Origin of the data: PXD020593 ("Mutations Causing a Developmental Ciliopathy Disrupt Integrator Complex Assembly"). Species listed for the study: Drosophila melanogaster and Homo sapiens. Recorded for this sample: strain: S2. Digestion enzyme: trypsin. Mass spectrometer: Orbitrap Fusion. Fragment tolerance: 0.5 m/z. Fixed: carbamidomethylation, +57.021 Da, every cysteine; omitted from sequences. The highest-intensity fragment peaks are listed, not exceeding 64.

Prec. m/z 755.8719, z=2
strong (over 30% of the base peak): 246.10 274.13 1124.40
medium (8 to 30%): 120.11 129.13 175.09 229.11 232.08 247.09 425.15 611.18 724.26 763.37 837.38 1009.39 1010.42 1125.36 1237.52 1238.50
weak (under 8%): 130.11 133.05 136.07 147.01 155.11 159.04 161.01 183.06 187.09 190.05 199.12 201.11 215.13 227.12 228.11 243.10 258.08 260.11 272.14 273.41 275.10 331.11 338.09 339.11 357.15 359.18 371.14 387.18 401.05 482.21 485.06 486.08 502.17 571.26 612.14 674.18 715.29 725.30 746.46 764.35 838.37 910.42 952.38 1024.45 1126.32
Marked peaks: 175.09 (y1), 338.09 (y2), 425.15 (y3), 611.18 (y4), 724.26 (y5), 837.38 (y6), 952.38 (y7), 1009.39 (y8), 1124.40 (y9), 1237.52 (y10), 274.13 (b2), 387.18 (b3), 502.17 (b4), 674.18 (b6), 133.05 (a1), 246.10 (a2), 359.18 (a3), 136.07 (imm(Y)), 159.04 (imm(W)), 612.14 (y4 iso1), 725.30 (y5 iso1), 838.37 (y6 iso1), 1010.42 (y8 iso1), 1125.36 (y9 iso1), 1238.50 (y10 iso1)
Best match: CIIDGDLIWSYR
Assignment confidence: 99%
Mods: only the fixed ones
Molecular formula: C68H103N17O20S
Precursor mass error: +0.4 ppm
Bonds covered: 10 of 11
Organism: Drosophila melanogaster
Stretches of unproven order: C1-I2